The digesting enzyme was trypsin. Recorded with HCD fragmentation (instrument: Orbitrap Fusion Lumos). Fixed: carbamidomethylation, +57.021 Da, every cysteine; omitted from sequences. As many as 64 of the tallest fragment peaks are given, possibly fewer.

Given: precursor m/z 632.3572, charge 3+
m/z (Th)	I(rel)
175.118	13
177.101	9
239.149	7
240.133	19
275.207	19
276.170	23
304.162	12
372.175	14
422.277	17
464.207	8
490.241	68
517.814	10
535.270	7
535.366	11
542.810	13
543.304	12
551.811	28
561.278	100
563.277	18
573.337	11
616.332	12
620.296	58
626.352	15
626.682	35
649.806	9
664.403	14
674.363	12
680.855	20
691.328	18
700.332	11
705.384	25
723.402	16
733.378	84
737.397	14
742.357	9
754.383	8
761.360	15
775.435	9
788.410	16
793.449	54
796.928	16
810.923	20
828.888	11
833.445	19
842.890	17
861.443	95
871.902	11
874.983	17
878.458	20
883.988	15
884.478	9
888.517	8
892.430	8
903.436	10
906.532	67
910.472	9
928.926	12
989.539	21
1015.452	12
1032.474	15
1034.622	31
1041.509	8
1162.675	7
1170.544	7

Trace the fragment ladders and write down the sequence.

Precursor m/z 632.3572 at 3+ works out to 1894.050 Da neutral mass.

y-ion ladder, read starting at the C-terminus, from H2O plus a proton (19.018):
y2 275.207: +256.189 = possibly K + K
y3 422.277: +147.070 = F
y4 535.366: +113.089 = L/I
y5 664.403: +129.037 = E
y6 793.449: +129.046 = E
y7 906.532: +113.083 = L/I
y8 1034.622: +128.090 = K
y9 1162.675: +128.053 = Q
Delta (MH+ - last y): 732.38 = an unassigned stretch

Starting from a proton (1.007), the b series reads from the N-terminus:
b? 464.207: +463.200 = an unassigned stretch
b? 563.277: +99.070 = V
b? 620.296: +57.019 = G
b? 733.378: +113.082 = L/I
b? 861.443: +128.065 = Q
b? 989.539: +128.096 = K

Putting the steps together: [gap 463.200]VGLQKLEELF[gap 256.189]. This is not a full sequence. Any L could be I.

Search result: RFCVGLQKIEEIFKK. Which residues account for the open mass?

RFC(+57.02) accounts for the 463.200 gap (calc. 463.200).
KK accounts for the 256.189 gap (calc. 256.190).
Its calculated mass is 1894.050 Da, and the precursor gives 1894.050.

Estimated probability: 0.99
Ions assigned:
ion	m/z
b7	861.443
b6	733.378
y7	906.532
b5	620.296
y6	793.449
precursor-NH3 3+	626.682
y8	1034.622
b9 2+	551.811
a6	705.384
internal-FK	276.170
b8	989.539
b11 2+	680.855
b13 2+	810.923
a7	833.445
y2	275.207
b4	563.277
b14 2+	874.983
y3	422.277
precursor-H2O 3+	626.352
y5	664.403
b12 2+	737.397
internal-IEE	372.175
b9-H2O 2+	542.810
b10 2+	616.332
b9-NH3 2+	543.304
y9-NH3 2+	573.337
y4	535.366
y8 2+	517.814
y6-H2O	775.435
b3	464.207
y7-H2O	888.517
y9	1162.675